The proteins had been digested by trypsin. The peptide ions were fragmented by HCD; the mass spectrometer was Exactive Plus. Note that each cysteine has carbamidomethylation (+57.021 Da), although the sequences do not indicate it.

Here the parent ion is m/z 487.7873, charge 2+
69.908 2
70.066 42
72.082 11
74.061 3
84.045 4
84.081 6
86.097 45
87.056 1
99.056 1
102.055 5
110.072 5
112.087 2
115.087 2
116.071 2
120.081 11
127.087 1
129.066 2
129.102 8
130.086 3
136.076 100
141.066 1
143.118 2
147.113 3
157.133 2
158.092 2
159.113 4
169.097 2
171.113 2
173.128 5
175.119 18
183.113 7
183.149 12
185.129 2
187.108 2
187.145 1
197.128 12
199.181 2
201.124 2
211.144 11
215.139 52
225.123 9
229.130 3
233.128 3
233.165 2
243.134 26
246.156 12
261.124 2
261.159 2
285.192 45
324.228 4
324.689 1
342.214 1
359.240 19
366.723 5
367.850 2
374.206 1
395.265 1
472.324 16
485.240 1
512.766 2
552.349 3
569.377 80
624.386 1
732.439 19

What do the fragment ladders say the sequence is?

Precursor neutral mass is 973.560 Da (m/z 487.7873, charge state 2+).

y ladder, read from the C-terminal end, beginning with water plus a proton (19.018):
y1 175.119: +156.101 = R
y2 246.156: +71.037 = A
y3 359.240: +113.084 = L/I
y4 472.324: +113.084 = L/I
y5 569.377: +97.053 = P
y6 732.439: +163.062 = Y
Delta (MH+ - last y): 242.13 = maybe E + L/I, or K + N; order not shown

That gives [gap 242.13]YPLLAR; these steps do not settle the rest. Any L could be I.

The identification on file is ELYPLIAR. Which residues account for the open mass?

242.13 = EL (calculated 242.127)
Peptide mass: 973.560 Da (calculated).

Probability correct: 0.99
Fragment annotation:
175.12 → y1
246.16 → y2
359.24 → y3
472.32 → y4
569.38 → y5
285.19 → y5 2+
732.44 → y6
366.72 → y6 2+
243.13 → b2
158.09 → y1-NH3
229.13 → y2-NH3
342.21 → y3-NH3
552.35 → y5-NH3
225.12 → b2-H2O
485.24 → b4-H2O
102.06 → a1
215.14 → a2
157.13 → int. IA-CO
183.15 → int. PL-CO
185.13 → int. IA
211.14 → int. PL
233.13 → int. YP-CO
261.12 → int. YP
324.23 → int. PLI
374.21 → int. LYP
395.27 → int. PLIA
70.07 → imm(P)
84.05 → imm(E-H2O)
86.10 → imm(L/I)
112.09 → imm(R-NH3)
136.08 → imm(Y)